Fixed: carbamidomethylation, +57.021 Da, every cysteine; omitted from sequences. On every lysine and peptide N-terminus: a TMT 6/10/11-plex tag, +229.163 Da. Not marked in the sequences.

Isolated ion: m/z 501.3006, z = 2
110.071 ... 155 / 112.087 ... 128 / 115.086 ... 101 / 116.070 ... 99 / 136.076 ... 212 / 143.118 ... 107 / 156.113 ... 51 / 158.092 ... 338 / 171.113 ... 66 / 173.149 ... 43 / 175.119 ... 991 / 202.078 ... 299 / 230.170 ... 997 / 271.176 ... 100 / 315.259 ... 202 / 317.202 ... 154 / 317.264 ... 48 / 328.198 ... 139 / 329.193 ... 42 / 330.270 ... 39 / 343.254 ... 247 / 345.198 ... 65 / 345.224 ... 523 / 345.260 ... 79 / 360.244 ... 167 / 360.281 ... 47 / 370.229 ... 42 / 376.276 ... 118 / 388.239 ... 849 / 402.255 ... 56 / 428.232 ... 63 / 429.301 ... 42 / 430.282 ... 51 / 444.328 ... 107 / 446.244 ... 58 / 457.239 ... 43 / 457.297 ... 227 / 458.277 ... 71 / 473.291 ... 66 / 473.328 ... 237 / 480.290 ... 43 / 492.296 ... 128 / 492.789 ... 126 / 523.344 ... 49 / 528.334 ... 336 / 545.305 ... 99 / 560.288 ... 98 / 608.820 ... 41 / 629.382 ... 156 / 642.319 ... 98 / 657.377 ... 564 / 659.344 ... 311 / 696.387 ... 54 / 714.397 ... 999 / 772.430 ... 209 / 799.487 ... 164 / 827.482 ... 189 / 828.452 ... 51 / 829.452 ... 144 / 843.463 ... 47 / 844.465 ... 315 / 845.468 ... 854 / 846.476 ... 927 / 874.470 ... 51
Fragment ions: 175.119: y1 +R, 345.224: y3 +GL, 545.305: y5 +AE, 659.344: y6 +N, 343.254: b1 +L, 457.297: b2 +N, 528.334: b3 +A, 657.377: b4 +E, 714.397: b5 +G, 827.482: b6 +L, 158.092: y1-NH3, 271.176: y2-NH3, 328.198: y3-NH3, 457.239: y4-NH3, 642.319: y6-NH3, 696.387: b5-H2O, 315.259: a1, 429.301: a2, 629.382: a4, 799.487: a6, 492.296: parent-H2O²⁺, 492.789: parent-NH3²⁺, 143.118: internal GL-CO, 171.113: internal GL, 112.087: immonium R-NH3, 230.170: tag ion
Top hit: LNAEGLR (98%)
Elemental formula: C40[13C]4H77N12[15N]O13
Theoretical neutral mass: 1000.5868 Da
Mass error: -0.2 ppm
Matched intensity: 55%

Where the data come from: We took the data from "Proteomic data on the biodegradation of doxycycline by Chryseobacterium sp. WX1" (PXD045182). Taxonomy: Chryseobacterium sp. P567. Experimental condition: strain: WX1; material: cells; time: 24 h; medium: doxycycline degradation medium. The protease here was trypsin. Peptides were fragmented with HCD and the spectra were recorded on Orbitrap Exploris 480.